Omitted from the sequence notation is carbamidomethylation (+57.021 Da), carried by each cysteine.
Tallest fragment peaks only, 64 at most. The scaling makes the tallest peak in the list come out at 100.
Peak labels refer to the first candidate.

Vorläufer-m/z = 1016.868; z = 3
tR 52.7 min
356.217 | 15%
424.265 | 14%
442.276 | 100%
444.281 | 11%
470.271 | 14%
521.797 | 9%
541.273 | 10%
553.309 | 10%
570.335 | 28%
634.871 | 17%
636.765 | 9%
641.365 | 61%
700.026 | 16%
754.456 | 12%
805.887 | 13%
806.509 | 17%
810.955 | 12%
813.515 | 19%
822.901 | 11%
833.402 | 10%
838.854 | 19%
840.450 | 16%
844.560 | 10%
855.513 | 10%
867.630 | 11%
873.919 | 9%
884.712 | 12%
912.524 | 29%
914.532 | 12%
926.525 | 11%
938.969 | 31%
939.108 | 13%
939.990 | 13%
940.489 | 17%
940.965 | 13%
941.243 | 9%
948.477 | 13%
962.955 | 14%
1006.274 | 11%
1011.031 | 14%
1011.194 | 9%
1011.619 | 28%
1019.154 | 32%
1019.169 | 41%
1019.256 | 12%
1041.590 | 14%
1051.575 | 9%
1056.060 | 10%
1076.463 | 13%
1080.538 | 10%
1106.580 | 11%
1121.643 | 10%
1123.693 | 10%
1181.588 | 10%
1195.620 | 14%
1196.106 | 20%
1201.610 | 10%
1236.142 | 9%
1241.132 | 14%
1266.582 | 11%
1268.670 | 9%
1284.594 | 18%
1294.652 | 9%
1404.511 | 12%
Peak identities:
y(4)	442.276
y(5)	570.335
y(6)	641.365
y(7)	754.456
y(9)	912.524
y(4)-H2O	424.265
y(5)-NH3	553.309
y(16)-NH3++	810.955
y(20)-NH3++	1011.031
b(10)-H2O	1080.538
b(11)-H2O	1181.588
prec-NH3+++	1011.194
int ILE	356.217
ID: TPLWEELAASTPDPTATILEGTLAQPLGR - 90%
PTMs: none; Chemical formula: C136H218N34O45; Theoretical neutral mass: 3047.5815 Da; Matched intensity: 31%; Cleavages seen: 5 of 28; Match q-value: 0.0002; Neutral mass: 3047.582 Da

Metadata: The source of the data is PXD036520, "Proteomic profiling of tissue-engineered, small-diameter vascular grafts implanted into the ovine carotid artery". Species of origin: Ovis aries. Digestion: trypsin. What were the spectra measured on? timsTOF Pro.